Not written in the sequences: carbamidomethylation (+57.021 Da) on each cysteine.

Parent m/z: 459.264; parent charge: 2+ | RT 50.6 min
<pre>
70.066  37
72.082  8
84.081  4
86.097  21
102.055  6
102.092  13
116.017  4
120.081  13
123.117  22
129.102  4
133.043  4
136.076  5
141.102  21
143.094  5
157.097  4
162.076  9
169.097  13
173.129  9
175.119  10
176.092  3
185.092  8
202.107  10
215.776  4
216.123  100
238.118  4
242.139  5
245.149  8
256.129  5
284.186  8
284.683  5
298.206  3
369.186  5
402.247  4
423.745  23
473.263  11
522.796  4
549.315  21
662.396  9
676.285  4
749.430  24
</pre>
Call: APSIFQVR (99%)
Modifications: none
Formula: C42H68N12O11
Theoretical neutral mass: 916.5131 Da
Share of listed intensity explained: 47%
Cleavages seen: 6 of 7
Fragment assignments: 70.066 = imm(P), 72.082 = imm(V), 86.097 = imm(L/I), 120.081 = imm(F), 141.102 = a2, 157.097 = int. PS-CO, 169.097 = b2, 175.119 = y1, 185.092 = int. PS, 238.118 = b3-H2O, 256.129 = b3, 402.247 = y3, 423.745 = y7^2, 549.315 = y4, 662.396 = y5, 749.430 = y6

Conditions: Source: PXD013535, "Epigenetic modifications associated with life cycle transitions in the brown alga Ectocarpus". The specimen is from Ectocarpus siliculosus. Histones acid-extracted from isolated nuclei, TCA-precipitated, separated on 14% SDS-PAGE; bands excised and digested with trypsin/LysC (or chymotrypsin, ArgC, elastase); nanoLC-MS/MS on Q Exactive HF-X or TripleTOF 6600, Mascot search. Sample details: strain: Ec32; material: histones from isolated nuclei; extract: acid-extracted histones, SDS-PAGE gel band, protease digest. Protein cleavage by trypsin. Mass spectrometer: Q Exactive HF-X. Fragmentation method: HCD.